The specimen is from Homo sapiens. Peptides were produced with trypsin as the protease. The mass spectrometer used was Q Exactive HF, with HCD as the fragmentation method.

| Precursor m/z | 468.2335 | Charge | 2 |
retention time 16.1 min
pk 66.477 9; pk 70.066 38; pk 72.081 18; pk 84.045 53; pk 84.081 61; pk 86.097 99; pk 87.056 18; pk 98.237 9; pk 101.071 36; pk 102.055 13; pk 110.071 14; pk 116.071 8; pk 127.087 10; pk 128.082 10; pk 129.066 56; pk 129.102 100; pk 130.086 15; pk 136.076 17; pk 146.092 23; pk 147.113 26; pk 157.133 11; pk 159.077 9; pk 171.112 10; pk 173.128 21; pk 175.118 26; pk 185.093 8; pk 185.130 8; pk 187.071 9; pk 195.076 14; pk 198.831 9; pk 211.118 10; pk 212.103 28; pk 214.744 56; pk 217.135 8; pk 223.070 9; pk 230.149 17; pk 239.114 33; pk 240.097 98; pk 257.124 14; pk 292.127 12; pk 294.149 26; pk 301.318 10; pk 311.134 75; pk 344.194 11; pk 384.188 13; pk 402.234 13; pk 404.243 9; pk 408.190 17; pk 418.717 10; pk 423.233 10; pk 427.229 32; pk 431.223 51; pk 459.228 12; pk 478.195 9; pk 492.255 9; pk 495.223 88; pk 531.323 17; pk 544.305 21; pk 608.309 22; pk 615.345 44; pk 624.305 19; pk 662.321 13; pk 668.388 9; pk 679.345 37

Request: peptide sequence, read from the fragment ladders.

The precursor ion (m/z 468.2335, charge 2+) has a neutral mass of 934.452 Da.

The y ions, taken from the C-terminus, build up from water plus a proton (19.018):
y1 147.113: +128.095 = K
y2 294.149: +147.036 = M(+15.99)
y3 408.190: +114.041 = N
y4 495.223: +87.033 = S
y5 608.309: +113.086 = L/I
y6 679.345: +71.036 = A
Remainder from the last y ion to MH+: 256.11 = a mass that would fit Q + Q

Putting the steps together: [gap 256.11]ALSNM[Oxidation]K. This is not a full sequence. L is written for L/I.

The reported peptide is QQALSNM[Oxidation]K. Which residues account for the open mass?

256.11: QQ, 256.117 by calculation
The peptide's calculated mass is 934.454 Da.

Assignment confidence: very strong, 99%
Ion assignments:
* 147.113 = y1 +K
* 294.149 = y2 +M[Oxidation]
* 408.190 = y3 +N
* 495.223 = y4 +S
* 608.309 = y5 +L
* 679.345 = y6 +A
* 257.124 = b2 +QQ
* 129.102 = y1-H2O
* 130.086 = y1-NH3
* 230.149 = y2-CH4SO
* 344.194 = y3-CH4SO
* 431.223 = y4-CH4SO
* 478.195 = y4-NH3
* 544.305 = y5-CH4SO
* 615.345 = y6-CH4SO
* 662.321 = y6-NH3
* 239.114 = b2-H2O
* 240.097 = b2-NH3
* 311.134 = b3-NH3
* 423.233 = b4-H2O
* 624.305 = b6-H2O
* 101.071 = a1
* 459.228 = precursor-H2O++
* 157.133 = AL-CO internal
* 185.130 = AL internal
* 84.045 = imm(Q-NH3)
* 84.081 = imm(K-NH3)
* 86.097 = imm(L/I)
* 87.056 = imm(N)